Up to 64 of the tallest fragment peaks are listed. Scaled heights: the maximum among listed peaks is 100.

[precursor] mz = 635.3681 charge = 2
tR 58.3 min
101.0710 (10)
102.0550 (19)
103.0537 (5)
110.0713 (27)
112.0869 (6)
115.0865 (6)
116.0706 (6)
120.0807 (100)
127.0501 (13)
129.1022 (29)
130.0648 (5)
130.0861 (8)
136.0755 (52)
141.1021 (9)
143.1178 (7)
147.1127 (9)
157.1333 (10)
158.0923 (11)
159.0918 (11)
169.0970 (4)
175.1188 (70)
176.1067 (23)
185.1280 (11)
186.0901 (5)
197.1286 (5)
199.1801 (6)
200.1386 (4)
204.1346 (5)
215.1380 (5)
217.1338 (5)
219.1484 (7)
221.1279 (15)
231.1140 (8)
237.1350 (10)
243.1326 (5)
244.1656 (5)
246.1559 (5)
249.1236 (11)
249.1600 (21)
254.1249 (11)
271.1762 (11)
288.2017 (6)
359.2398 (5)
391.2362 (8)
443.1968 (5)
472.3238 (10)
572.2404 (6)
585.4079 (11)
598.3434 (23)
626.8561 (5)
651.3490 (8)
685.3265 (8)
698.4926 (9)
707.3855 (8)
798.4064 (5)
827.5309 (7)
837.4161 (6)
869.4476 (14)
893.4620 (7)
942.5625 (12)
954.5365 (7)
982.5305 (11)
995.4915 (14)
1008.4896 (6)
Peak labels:
- y1 +R, 175.1188
- y2 +I, 288.2017
- y4 +AL, 472.3238
- y5 +L, 585.4079
- y6 +L, 698.4926
- y7 +E, 827.5309
- y8 +D, 942.5625
- b3 +[Carbamidomethyl]-NRD, 443.1968
- b4 +E, 572.2404
- b5 +L, 685.3265
- b6 +L, 798.4064
- b7 +A, 869.4476
- b8 +L, 982.5305
- y1-NH3, 158.0923
- y2-NH3, 271.1762
- a8, 954.5365
- precursor-NH3²⁺, 626.8561
- E immonium, 102.0550
- R-NH3 immonium, 112.0869
Ranked matches:
1. [Carbamidomethyl]-NRDELLALIR | 0.65
2. another sequence or form | 0.35
Neutral mass: 1268.722 Da

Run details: Source species: Escherichia coli. Proteins were subjected to digestion with trypsin. MS2 spectra: HCD, acquired on Q Exactive.